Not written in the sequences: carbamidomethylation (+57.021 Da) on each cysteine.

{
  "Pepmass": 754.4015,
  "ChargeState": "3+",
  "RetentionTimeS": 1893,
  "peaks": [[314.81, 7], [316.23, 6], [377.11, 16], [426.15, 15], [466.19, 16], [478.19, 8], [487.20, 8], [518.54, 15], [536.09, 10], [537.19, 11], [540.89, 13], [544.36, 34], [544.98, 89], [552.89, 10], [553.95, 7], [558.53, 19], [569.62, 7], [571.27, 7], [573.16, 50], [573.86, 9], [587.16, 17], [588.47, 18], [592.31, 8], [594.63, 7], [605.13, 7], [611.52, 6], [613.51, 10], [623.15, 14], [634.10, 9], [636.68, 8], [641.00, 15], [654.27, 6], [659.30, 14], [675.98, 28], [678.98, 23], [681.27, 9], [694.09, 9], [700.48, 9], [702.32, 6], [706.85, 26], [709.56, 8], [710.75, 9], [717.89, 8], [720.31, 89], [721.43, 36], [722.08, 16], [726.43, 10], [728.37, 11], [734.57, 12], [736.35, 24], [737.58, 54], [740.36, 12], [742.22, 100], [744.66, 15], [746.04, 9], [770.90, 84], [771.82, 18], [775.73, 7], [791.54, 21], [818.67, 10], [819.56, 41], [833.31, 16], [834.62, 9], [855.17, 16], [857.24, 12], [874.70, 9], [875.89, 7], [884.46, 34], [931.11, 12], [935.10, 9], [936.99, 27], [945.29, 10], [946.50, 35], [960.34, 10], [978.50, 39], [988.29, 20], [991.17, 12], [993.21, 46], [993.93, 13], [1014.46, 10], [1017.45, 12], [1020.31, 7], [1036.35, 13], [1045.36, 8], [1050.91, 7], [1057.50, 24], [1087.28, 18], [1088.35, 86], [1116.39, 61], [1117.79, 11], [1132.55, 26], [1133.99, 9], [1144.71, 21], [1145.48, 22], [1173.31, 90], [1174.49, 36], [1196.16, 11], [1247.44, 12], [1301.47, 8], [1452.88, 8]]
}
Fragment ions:
623.15	y5
720.31	y6
991.17	y9
1088.35	y10
1145.48	y11
573.16	y11++
1301.47	y13
884.46	y18++
935.10	y19++
978.50	y20++
678.98	b7
960.34	b10
1017.45	b11
1116.39	b12
558.53	b12++
1173.31	b13
587.16	b13++
722.08	b16++
855.17	b19++
936.99	b20++
993.21	b21++
605.13	y5-H2O
702.32	y6-H2O
1050.91	y21-H2O++
819.56	b18++ or y7
721.43	y6 13C
1174.49	b13 13C
Suggested sequence: AAYSTGKPALGVGPGN(+0.98)VPAYIEK (0.90)
Modified residues: deamidation on N16
Monoisotopic mass: 2260.1739 Da
Share of listed intensity explained: 41%
Cleavages seen: 15 of 22
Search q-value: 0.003
Organism: Trichococcus patagoniensis
Precursor neutral mass: 2260.183 Da
Residues the ladder does not order: A1-Y3, G6-K7, P8-L10, G15-N16, E22-K23

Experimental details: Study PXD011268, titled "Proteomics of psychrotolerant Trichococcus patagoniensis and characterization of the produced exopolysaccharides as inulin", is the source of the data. This one is from Trichococcus patagoniensis. The sample: strain: DSM 18806T; material: cells; treatment: growth at 30 °C; extract: French press lysate, in-gel tryptic digest; fraction: gel slice a. The peptides come from proteins digested with trypsin. The measurements used LTQ Orbitrap as the mass spectrometer and CID for fragmentation. Low-resolution MS/MS; allow 0.5 m/z on fragment masses.